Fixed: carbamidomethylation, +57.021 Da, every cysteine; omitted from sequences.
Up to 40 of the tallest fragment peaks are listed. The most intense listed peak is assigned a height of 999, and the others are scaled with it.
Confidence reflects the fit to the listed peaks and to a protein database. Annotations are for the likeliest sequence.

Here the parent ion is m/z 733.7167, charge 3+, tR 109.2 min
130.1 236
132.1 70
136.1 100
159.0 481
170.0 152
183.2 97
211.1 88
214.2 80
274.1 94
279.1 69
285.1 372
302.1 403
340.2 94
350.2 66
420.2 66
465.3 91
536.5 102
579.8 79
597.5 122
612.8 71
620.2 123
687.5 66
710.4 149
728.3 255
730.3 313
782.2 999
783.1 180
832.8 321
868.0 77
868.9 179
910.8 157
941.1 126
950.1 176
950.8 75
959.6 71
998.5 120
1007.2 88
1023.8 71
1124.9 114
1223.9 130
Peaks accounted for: y5+ 597.5, y8+ +EAL 910.8, y9+ +L 1023.8, y10+ +T 1124.9, y11+ +V 1223.9, y11++ 612.8, y14++ +PIE 782.2, y15++ +T 832.8, y16++ +A 868.0, y18++ +DY 1007.2, b2+ +WD 302.1, b3+ +Y 465.3, b4+ +A 536.5, y18-H2O++ 998.5, b8-NH3+ 959.6, immonium Y 136.1, immonium W 159.0
Peptide: WDYATPIEVTLEALHDVVK (99%)
Formula: C102H155N23O31
Matched intensity: 52%
Backbone bonds with an ion: 10 of 18
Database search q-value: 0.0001
Neutral mass: 2198.128 Da

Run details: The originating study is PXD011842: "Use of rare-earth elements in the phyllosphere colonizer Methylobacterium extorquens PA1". Sample from Methylorubrum extorquens PA1. Sample conditions: strain: PA1; material: bacterial cells. Digested with trypsin. Mass spectrometer: Orbitrap Fusion. Fragmentation method: HCD. Fragments were measured at unit resolution, so match them within 0.5 m/z.